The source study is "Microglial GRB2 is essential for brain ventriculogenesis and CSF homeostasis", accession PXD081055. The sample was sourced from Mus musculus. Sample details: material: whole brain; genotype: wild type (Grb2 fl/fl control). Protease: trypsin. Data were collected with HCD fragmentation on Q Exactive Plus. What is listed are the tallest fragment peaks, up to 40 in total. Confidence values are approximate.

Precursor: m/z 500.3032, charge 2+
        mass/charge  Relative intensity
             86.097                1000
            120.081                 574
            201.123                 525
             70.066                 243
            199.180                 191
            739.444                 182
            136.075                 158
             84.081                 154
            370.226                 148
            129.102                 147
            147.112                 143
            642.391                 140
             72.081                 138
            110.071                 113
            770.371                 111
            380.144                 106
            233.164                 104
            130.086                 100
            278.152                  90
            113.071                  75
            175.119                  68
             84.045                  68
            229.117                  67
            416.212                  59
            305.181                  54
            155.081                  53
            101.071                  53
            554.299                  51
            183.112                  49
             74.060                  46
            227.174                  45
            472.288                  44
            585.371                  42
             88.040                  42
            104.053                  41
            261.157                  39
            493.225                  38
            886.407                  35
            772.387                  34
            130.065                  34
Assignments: 175.119: y1 +R, 472.288: y4 +SPL, 585.371: y5 +L, 642.391: y6 +G, 739.444: y7 +P, 370.226: y7^2, 261.157: b2 +IF, 233.164: a2, 155.081: int PG, 183.112: int LS-H2O, 201.123: int LS, 70.066: Imm-P, 86.097: Imm-L/I, 120.081: Imm-F
Likeliest peptide: IFPGLSPLR (confidence 99%)
Mass error: +0.5 ppm
Matched intensity: 59%
Cleavages seen: 5 of 8
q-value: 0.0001
Source protein: F-actin-uncapping protein LRRC16A (Carmil1, Q6EDY6)
Protein positions: 117-125
Precursor neutral mass: 998.592 Da